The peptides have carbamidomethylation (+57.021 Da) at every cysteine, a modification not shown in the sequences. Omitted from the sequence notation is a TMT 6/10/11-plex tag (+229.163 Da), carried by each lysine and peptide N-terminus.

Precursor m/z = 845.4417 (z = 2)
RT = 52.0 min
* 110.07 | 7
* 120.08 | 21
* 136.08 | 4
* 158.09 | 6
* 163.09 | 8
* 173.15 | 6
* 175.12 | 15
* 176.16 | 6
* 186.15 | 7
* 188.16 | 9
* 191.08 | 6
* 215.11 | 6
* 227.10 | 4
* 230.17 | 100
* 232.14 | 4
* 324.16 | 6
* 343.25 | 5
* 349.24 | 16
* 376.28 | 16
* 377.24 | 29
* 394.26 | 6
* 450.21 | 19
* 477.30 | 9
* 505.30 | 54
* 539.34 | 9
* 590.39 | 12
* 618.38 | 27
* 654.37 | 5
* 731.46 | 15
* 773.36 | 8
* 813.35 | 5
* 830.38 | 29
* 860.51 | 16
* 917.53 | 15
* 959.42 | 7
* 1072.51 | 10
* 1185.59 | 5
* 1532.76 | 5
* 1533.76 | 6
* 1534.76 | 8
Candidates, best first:
* FQILEGPPESMGR - secure
Monoisotopic mass: 1688.8759 Da
Precursor mass error: -4.2 ppm
Measured neutral mass: 1688.869 Da
Stretches of unproven order: P7-E9, S10-M11
Explained peaks: 120.08 is imm. F, 158.09 is y1-NH3, 175.12 is y1, 215.11 is y2-NH3, 227.10 is internal PE, 230.17 is tag ion, 232.14 is y2, 324.16 is internal PPE, 349.24 is a1, 377.24 is b1, 450.21 is y4, 477.30 is a2, 505.30 is b2, 590.39 is a3, 618.38 is b3, 731.46 is b4, 773.36 is y7, 813.35 is y8-NH3, 830.38 is y8, 860.51 is b5, 917.53 is b6, 959.42 is y9, 1072.51 is y10, 1185.59 is y11

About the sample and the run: The sample derives from Mus musculus. Sample conditions: strain: C57BL/6 background; material: tibialis anterior muscle; health: mixed: healthy and Duchenne muscular dystrophy models; multiplexed genotypes: wild type, mdx, mdx52 (3 mice each); fraction: IEF fraction 52. Digestion protease: trypsin. Precursors were fragmented using HCD; instrument: Q Exactive.